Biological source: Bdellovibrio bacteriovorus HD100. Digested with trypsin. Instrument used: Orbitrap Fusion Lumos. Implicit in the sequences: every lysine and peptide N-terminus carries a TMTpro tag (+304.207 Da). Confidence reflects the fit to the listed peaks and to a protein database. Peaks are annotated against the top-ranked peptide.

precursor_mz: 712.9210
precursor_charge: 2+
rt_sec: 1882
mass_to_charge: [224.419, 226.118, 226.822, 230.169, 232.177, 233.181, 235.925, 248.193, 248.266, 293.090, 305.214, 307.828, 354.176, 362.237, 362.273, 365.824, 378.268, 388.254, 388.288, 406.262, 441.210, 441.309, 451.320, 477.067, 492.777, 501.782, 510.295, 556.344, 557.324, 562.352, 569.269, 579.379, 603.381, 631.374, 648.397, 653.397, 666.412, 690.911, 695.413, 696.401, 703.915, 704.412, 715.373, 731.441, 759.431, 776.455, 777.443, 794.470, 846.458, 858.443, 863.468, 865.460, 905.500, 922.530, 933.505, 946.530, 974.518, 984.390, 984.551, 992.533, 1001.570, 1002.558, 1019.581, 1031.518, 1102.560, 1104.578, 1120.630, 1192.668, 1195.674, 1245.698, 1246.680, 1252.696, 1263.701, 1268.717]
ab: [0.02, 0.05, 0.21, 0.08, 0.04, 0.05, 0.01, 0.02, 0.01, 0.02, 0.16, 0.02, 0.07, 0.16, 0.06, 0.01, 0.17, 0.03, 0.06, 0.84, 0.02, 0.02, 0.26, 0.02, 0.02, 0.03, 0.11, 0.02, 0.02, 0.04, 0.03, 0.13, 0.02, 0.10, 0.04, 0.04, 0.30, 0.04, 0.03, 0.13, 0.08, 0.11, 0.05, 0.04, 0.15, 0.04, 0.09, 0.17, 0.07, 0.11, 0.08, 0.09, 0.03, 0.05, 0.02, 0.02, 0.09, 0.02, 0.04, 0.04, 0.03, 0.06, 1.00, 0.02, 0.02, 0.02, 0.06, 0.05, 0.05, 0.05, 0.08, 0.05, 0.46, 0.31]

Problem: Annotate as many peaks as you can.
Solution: 451.320 [y1 +K] | 579.379 [y2 +Q] | 666.412 [y3 +S] | 794.470 [y4 +Q] | 922.530 [y5 +Q] | 1019.581 [y6 +P] | 510.295 [y6²⁺] | 406.262 [b1 +T] | 631.374 [b3 +PQ] | 759.431 [b4 +Q] | 846.458 [b5 +S] | 974.518 [b6 +Q] | 562.352 [y2-NH3] | 648.397 [y3-H2O] | 776.455 [y4-H2O] | 777.443 [y4-NH3] | 905.500 [y5-NH3] | 1001.570 [y6-H2O] | 1002.558 [y6-NH3] | 501.782 [y6-NH3²⁺] | 378.268 [a1] | 603.381 [a3] | 731.441 [a4] | 946.530 [a6] | 703.915 [prec-H2O²⁺] | 704.412 [prec-NH3²⁺] | 226.118 [internal-PQ] | 354.176 [internal-PQQ] | 441.210 [internal-PQQS] | 569.269 [internal-PQQSQ] | 305.214 [cleaved tag]

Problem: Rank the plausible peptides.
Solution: TPQQSQK - high

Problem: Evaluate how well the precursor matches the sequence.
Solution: m/z (calc) = 712.9213; error = -0.4 ppm.

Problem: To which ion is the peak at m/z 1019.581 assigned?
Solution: m/z 1019.581 is labelled y6, which refers to the last 6 residues (PQQSQK), charge 1+.